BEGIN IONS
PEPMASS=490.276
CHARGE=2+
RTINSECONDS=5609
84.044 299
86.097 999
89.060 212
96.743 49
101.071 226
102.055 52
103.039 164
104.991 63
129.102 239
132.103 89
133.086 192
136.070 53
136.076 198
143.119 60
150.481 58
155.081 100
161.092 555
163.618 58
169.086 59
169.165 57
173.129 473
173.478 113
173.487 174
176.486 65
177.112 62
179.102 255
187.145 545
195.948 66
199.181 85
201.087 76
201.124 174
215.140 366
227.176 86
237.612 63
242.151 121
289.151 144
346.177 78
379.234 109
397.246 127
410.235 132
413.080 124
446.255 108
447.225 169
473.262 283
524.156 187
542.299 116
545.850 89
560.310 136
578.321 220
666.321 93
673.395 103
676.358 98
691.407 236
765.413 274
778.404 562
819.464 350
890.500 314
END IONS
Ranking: {"TLYSLLQAA": "almost certain, 99%"}
PTMs: none
Molecular formula: C45H74N10O14
Calculated mass: 978.5386 Da
Intensity explained: 58%
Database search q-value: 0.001
Protein's organism: Homo sapiens
Neutral mass: 978.537 Da
Order not shown by the fragments: T1-L2, Y3-L5
Explained peaks:
ion	m/z
Imm-Q-17	84.044
Imm-L/I	86.097
Imm-Q	101.071
Imm-Y	136.076
y2	161.092
int(SL-28)	173.129
a2	187.145
int(LL-28)	199.181
int(SL)	201.124
b2	215.140
int(LL)	227.176
int(LQ)	242.151
y3	289.151
b4-18	447.225
b5-18	560.310
b5	578.321
b6-18	673.395
b6	691.407
y7	765.413
b7	819.464
b8	890.500

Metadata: The sample is from Homo sapiens. The sample: run type: fraction series; strain: SK-N-MC expressing HLA-A*02:01; material: cells; health: Ewing sarcoma; treatment: untreated; extract: HLA class I peptides (bb7.2 immunoprecipitation); fraction: 2. The samples were not digested with a protease. Instrument of acquisition: Orbitrap Fusion.